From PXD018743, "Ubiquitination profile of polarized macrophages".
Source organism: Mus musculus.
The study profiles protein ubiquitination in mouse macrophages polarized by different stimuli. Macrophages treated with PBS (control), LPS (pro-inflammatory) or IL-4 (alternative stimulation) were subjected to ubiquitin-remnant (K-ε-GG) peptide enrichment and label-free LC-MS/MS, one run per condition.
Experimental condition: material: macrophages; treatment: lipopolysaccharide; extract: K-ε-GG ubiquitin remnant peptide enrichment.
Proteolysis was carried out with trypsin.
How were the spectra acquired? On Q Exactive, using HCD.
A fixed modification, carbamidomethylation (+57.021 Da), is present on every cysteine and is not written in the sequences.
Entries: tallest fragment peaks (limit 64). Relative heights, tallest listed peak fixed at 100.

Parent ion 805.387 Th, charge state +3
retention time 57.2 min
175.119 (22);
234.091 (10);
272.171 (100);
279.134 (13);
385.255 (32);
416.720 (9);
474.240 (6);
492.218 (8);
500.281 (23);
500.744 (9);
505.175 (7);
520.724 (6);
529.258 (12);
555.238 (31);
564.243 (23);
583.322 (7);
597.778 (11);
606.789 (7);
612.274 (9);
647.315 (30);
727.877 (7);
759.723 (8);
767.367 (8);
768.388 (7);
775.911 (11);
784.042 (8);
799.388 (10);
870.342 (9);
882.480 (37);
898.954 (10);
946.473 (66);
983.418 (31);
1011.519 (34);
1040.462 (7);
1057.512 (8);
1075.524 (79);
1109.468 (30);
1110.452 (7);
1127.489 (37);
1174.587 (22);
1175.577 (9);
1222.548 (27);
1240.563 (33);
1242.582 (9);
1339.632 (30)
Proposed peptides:
1. CTQDLHDLGSLVEGK[GG]M[Oxidation]DIPR, probability 99%
Modified residues: a diglycine remnant of ubiquitin on K15 and oxidation on M16
Monoisotopic mass: 2413.1366 Da
Bonds covered: 14 of 19
Source protein: E3 ubiquitin-protein ligase RNF213 (Rnf213, E9Q555)
Taxon: Mus musculus
Measured neutral mass: 2413.139 Da
Cleavage: one end was not made by the enzyme
Residues the ladder does not order: C1-D4, H6-D7, G14-K15
Assigned peaks: 175.119 [y1]; 272.171 [y2]; 385.255 [y3]; 500.281 [y4]; 647.315 [y5]; 946.473 [y7]; 1075.524 [y8]; 1174.587 [y9]; 898.954 [y15 2+]; 505.175 [b4]; 870.342 [b7]; 983.418 [b8]; 492.218 [b8 2+]; 1040.462 [b9]; 520.724 [b9 2+]; 1127.489 [b10]; 564.243 [b10 2+]; 1240.563 [b11]; 1339.632 [b12]; 583.322 [y5-CH4SO]; 882.480 [y7-CH4SO]; 1011.519 [y8-CH4SO]; 1057.512 [y8-H2O]; 529.258 [y8-H2O 2+]; 1109.468 [b10-H2O]; 1110.452 [b10-NH3]; 555.238 [b10-H2O 2+]; 1222.548 [b11-H2O]; 612.274 [b11-NH3 2+]; 234.091 [a2]; 799.388 [p-H2O 3+]